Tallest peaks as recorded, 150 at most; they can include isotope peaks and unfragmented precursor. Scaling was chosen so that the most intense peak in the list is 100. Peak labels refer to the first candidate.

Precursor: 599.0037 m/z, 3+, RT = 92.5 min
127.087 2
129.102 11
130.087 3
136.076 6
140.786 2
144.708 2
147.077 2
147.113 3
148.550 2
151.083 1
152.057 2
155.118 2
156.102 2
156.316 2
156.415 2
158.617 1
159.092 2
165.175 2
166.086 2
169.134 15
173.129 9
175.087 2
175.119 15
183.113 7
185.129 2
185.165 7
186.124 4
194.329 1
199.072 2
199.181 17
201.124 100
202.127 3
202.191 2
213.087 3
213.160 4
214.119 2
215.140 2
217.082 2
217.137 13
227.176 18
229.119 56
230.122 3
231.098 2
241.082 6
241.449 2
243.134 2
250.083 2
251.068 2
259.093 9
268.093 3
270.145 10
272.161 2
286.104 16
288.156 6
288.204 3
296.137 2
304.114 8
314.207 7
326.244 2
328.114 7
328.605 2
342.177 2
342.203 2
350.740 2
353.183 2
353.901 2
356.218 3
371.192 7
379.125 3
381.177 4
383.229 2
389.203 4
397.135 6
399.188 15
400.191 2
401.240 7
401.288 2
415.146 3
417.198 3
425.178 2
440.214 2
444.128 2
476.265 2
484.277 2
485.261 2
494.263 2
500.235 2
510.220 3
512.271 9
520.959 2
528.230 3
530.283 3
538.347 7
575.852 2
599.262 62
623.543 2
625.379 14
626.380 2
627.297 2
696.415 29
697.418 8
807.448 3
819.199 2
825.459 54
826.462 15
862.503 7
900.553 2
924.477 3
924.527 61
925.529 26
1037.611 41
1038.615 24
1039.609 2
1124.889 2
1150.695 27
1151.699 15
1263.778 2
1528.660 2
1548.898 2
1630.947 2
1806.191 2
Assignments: 201.124 is a2 | 924.527 is y8 | 229.119 is b2 | 825.459 is y7 | 1037.611 is y9 | 696.415 is y6 | 1150.695 is y10 | 925.529 is y8 iso1 | 1038.615 is y9 iso1 | 227.176 is int. IL | 199.181 is int. IL-CO | 286.104 is int. ESS-H2O | 826.462 is y7 iso1 | 1151.699 is y10 iso1 | 175.119 is y1 | 625.379 is y5 | 270.145 is int. SSI-H2O | 259.093 is int. EE | 697.418 is y6 iso1 | 304.114 is int. ESS | 314.207 is int. SIL | 185.165 is int. LV-CO | 538.347 is y4 | 401.240 is int. SSIL | 288.156 is int. SSI | 241.082 is int. EE-H2O | 213.160 is int. LV | 288.204 is y2 | 807.448 is y7-H2O | 230.122 is b2 iso1 | 202.127 is a2 iso1 | 417.198 is int. ESSI | 326.244 is int. LLV | 199.072 is int. ES-H2O | 627.297 is b6-H2O | 425.178 is int. EASH | 1263.778 is y11 | 231.098 is int. EE-CO | 626.380 is y5 iso1 | 575.852 is y10^2+ | 217.082 is int. ES | 401.288 is y3 | 296.137 is int. ASH | 342.203 is int. LVE
Interpretation: VEESSILLVEASHILR, probability 99%
Modifications: none; Elemental formula: C79H135N21O26; Calculated mass: 1793.9887 Da; Share of listed intensity explained: 67%; Bond coverage: 12 of 15; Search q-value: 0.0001; Precursor neutral mass: 1793.989 Da

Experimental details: Digestion of the proteins employed trypsin. The measurements were made on Q Exactive.